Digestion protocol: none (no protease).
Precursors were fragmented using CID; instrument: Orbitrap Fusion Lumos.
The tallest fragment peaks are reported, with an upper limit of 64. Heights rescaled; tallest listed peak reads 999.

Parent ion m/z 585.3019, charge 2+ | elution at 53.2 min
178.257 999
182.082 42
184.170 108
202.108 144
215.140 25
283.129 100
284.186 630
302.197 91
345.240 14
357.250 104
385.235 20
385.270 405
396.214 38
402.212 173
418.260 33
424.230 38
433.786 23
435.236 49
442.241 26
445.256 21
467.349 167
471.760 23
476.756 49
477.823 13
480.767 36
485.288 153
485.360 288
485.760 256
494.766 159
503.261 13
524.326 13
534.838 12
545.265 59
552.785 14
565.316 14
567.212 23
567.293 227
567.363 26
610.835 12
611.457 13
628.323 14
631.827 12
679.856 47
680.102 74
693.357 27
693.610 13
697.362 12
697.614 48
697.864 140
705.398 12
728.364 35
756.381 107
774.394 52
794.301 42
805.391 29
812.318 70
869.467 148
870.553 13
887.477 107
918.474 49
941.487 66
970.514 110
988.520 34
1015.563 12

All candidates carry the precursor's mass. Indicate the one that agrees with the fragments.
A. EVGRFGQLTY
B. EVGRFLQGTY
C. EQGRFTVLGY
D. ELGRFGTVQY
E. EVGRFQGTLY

A, sequence EVGRFGQLTY. Per candidate, the matched b and y ions number 10 for A, 8 for B, 3 for C, 3 for D and 8 for E.

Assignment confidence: very strong, 99%
Labelled peaks:
- 182.082: y1
- 283.129: y2
- 396.214: y3
- 728.364: y6
- 941.487: y8
- 442.241: b4
- 774.394: b7
- 887.477: b8
- 988.520: b9
- 494.766: b9^2+
- 424.230: b4-H2O
- 628.323: b6-H2O
- 756.381: b7-H2O
- 869.467: b8-H2O
- 435.236: b8-H2O^2+
- 970.514: b9-H2O
- 485.760: b9-H2O^2+